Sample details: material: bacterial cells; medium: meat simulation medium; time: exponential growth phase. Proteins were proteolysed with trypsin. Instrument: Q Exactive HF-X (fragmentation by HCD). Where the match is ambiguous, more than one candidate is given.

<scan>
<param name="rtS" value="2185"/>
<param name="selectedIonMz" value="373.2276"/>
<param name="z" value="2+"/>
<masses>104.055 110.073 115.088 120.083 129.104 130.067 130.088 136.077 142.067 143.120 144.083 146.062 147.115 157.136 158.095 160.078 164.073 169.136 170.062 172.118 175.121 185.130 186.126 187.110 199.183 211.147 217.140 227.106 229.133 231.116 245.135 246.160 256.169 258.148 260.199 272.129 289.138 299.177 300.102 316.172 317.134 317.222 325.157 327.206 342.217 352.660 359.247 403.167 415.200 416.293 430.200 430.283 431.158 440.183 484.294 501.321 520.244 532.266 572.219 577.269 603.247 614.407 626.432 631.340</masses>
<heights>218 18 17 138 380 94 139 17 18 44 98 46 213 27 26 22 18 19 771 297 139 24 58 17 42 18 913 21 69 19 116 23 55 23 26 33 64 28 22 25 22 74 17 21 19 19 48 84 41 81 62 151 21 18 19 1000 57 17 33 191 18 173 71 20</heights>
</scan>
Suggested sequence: MIAAIAR (confidence 0.99)
Mods: none
Mass error: +12.1 ppm
Backbone bonds with an ion: 6 of 6
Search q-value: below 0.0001
Observed mass: 744.441 Da
Residues the ladder does not order: none
Assigned peaks: Imm-M 104.055, internal IA-CO 157.136, y1-NH3 158.095, y1 175.121, internal IA 185.130, a2 217.140, y2-NH3 229.133, b2 245.135, y2 246.160, internal IAA 256.169, b3 316.172, internal AAIA 327.206, y3-NH3 342.217, y3 359.247, y4 430.283, y5-NH3 484.294, y5 501.321, y6 614.407